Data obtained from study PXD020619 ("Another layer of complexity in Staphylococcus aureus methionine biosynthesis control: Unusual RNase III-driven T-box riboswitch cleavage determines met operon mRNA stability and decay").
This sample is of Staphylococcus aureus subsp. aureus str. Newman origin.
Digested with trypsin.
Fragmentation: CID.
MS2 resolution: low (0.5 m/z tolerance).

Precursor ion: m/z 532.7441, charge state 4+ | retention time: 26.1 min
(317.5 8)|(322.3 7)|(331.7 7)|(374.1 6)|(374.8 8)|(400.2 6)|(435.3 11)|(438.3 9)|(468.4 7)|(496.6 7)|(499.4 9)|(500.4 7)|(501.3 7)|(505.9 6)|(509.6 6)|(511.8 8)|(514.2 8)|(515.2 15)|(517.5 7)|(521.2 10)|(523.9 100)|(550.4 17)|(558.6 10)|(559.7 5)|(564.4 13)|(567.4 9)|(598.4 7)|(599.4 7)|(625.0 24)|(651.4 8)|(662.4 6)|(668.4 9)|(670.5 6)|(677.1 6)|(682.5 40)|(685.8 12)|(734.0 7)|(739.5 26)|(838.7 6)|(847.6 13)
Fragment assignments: 682.5 = b12^2+, 739.5 = b13^2+, 625.0 = b11^2+, 550.4 = y4, 847.6 = b15^2+, 564.4 = y14^3+, 435.3 = y3, 567.4 = b10^2+, 668.4 = y11-H2O^2+, 438.3 = b4, 651.4 = y5, 322.3 = y2, 734.0 = y12^2+, 662.4 = b6
Match: AR[+10.0083]AESHLENDDDNTDIHR[+10.0083]
Estimated confidence: near certain, 99%
Close rivals: none close
Modifications: a heavy SILAC label on R2 and a heavy SILAC label on R18
Elemental formula: C71[13C]12H130N22[15N]8O35
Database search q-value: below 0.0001
Precursor neutral mass: 2126.947 Da
Order not shown by the fragments: A1-E4, S5-H6, L7-D10, H17-R18